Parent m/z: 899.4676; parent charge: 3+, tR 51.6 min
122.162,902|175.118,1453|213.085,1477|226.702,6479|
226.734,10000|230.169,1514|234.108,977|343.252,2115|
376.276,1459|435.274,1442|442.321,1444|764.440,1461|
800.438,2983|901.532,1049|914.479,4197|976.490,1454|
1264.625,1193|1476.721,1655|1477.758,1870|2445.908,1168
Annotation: 175.118 y1 | 435.274 y3 | 764.440 y6 | 976.490 y8 | 343.252 b1 | 442.321 b2 | 800.438 b5 | 914.479 b6 | 230.169 whole tag
Plausible peptides:
1. [TMT6plex]-IVQDDNPPIPDSLSPDITDFLR - fairly confident
Modifications: a TMT 6/10/11-plex tag on the N-terminus; Molecular formula: C117[13C]4H191N28[15N]O40; Calculated mass: 2695.3908 Da; Error: -3.6 ppm; Intensity explained: 39%; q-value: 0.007

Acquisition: The specimen is from Arabidopsis thaliana. Digestion was done with trypsin. The instrument in this experiment was Q Exactive; ions were fragmented by HCD.